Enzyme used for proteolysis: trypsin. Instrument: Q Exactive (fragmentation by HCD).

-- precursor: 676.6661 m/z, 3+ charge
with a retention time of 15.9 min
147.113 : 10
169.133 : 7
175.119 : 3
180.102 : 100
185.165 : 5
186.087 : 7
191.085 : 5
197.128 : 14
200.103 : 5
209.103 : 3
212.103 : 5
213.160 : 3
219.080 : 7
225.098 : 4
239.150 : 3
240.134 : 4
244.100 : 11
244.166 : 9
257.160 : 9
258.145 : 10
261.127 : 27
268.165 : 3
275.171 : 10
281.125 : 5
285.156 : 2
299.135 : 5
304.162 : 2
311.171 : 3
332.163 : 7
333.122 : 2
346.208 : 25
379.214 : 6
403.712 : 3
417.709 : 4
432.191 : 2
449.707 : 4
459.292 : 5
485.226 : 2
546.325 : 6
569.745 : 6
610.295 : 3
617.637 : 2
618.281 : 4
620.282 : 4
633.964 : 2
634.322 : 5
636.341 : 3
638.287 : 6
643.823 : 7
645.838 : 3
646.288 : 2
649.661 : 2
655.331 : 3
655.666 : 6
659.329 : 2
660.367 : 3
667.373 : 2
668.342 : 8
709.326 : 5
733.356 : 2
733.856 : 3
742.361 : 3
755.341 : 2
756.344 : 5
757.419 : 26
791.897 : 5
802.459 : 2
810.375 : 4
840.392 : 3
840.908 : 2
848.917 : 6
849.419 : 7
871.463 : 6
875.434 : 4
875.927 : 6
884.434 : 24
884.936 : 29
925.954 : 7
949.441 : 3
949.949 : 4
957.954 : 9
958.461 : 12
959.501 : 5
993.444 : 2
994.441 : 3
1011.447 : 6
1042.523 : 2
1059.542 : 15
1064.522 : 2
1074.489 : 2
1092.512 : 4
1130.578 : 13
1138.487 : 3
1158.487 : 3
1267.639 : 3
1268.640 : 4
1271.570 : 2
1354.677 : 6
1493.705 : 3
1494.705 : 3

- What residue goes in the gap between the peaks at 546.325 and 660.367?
  A residue mass of 114.043, that of asparagine (N), matches the observed gap of 114.042.

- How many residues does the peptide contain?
  19 residues long.

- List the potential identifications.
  {"IM[+15.9949]ANVQ[+0.9840]SHATSNPNSIAQK": 0.98}

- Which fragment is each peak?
  147.113: y1; 275.171: y2; 346.208: y3; 459.292: y4; 546.325: y5; 660.367: y6; 757.419: y7; 379.214: y7^2+; 871.463: y8; 1059.542: y10; 1130.578: y11; 1267.639: y12; 634.322: y12^2+; 1354.677: y13; 742.361: y14^2+; 791.897: y15^2+; 848.917: y16^2+; 884.434: y17^2+; 957.954: y18^2+; 261.127: b2; 332.163: b3; 449.707: b8^2+; 485.226: b9^2+; 1271.570: b12; 257.160: y2-H2O; 258.145: y2-NH3; 1042.523: y10-NH3; 733.356: y14-H2O^2+; 875.434: y17-H2O^2+; 875.927: y17-NH3^2+; 925.954: y18-CH4SO^2+; 949.441: y18-NH3^2+; 197.128: b2-CH4SO; 268.165: b3-CH4SO; 655.331: prec-CH4SO^3+; 281.125: int SNP-H2O; 285.156: int ANV; 299.135: int SNP; 333.122: int M[+15.9949]AN; 432.191: int M[+15.9949]ANV; 655.666: prec-CH4SO^3+ M+1; 733.856: y14-H2O^2+ M+1; 849.419: y16^2+ M+1; 884.936: y17^2+ M+1; 949.949: y18-NH3^2+ M+1; 958.461: y18^2+ M+1; 1268.640: y12 M+1

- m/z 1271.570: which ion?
  m/z 1271.570 is identified as b12, representing the first 12 residues (IMANVQSHATSN), charge 1+.

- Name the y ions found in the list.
  y1, y2, y3, y4, y5, y6, y7, y8, y10, y11, y12, y13, y14, y15, y16, y17 and y18.

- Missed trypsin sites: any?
  No.

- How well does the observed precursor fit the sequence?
  The m/z calculates to 676.6653, so the error is +1.1 ppm.